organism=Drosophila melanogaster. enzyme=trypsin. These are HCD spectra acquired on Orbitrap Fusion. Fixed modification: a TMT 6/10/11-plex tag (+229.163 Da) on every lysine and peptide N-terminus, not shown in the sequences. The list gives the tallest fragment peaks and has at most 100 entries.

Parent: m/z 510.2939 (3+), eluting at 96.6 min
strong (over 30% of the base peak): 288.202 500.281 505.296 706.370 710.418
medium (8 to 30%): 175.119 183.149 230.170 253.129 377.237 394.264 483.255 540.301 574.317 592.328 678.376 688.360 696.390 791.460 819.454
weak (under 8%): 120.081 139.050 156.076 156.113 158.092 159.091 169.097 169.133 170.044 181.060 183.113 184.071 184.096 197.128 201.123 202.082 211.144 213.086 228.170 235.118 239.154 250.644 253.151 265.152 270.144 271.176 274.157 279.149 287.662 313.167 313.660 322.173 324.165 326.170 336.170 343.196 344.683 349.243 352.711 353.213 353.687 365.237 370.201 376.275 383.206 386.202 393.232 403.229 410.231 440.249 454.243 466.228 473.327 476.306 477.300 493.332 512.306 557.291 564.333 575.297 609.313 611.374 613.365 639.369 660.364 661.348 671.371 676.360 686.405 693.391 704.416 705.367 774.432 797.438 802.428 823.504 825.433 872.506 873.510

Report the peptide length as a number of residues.
A total of 11 residues.

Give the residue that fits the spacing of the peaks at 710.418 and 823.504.
gap=113.086; residue=leucine or isoleucine (L/I); residue mass=113.084

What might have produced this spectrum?
FQSNIPIPDLR (prob. 99%)

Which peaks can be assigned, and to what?
120.081 → F immonium
158.092 → y(1)-NH3
175.119 → y(1)
183.149 → internal IP-CO
184.071 → internal SN-H2O
202.082 → internal SN
211.144 → internal IP
213.086 → internal PD
230.170 → whole tag
250.644 → y(4)++
271.176 → y(2)-NH3
288.202 → y(2)
326.170 → internal IPD
349.243 → a(1)
377.237 → b(1)
386.202 → y(3)-NH3
403.229 → y(3)
477.300 → a(2)
483.255 → y(4)-NH3
500.281 → y(4)
505.296 → b(2)
564.333 → a(3)
574.317 → b(3)-H2O
575.297 → b(3)-NH3
592.328 → b(3)
613.365 → y(5)
678.376 → a(4)
688.360 → b(4)-H2O
693.391 → y(6)-NH3
706.370 → b(4)
710.418 → y(6)
791.460 → a(5)
802.428 → b(5)-NH3
819.454 → b(5)
823.504 → y(7)

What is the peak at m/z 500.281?
m/z 500.281 is identified as y(4), representing the last 4 residues (PDLR), charge 1+.

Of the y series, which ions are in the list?
y1, y2, y3, y4, y5, y6 and y7.

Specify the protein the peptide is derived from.
GH15894p (cg2736, Q9W0X1), residues 391 to 401.